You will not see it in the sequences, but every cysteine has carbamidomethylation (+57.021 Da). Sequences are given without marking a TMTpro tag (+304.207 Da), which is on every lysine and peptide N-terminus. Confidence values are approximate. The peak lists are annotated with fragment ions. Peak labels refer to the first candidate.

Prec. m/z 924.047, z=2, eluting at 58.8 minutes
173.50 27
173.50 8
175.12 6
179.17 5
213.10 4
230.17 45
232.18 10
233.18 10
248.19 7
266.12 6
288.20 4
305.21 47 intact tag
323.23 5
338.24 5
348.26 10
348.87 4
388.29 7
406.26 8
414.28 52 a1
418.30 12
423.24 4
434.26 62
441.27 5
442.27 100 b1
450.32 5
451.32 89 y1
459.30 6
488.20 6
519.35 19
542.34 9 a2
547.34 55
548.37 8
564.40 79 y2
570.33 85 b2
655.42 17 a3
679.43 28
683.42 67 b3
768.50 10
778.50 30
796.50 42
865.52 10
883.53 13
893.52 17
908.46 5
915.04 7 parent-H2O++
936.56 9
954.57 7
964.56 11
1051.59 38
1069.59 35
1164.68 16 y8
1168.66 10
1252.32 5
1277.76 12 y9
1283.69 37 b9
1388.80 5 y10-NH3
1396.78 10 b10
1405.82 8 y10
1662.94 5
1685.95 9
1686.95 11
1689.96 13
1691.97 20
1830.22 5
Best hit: HQLEDVTGVLK [0.95]
Mods: only the fixed ones | Molecular formula: C70[13C]14H141N17[15N]4O24 | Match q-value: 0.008 | Source protein: ArfGAP with RhoGAP domain, ankyrin repeat and PH domain 2 (Arap2, A0ABK0LIB6) | Location: 1176-1186 | Species: Rattus norvegicus | Observed mass: 1846.079 Da | Order taken from the database: E4-V9

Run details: Organism: Rattus norvegicus. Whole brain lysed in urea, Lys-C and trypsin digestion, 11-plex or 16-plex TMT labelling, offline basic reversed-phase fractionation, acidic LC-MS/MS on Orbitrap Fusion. Conditions of this sample: material: whole brain. The proteins underwent trypsin digestion. Which instrument and fragmentation? Orbitrap Fusion and HCD.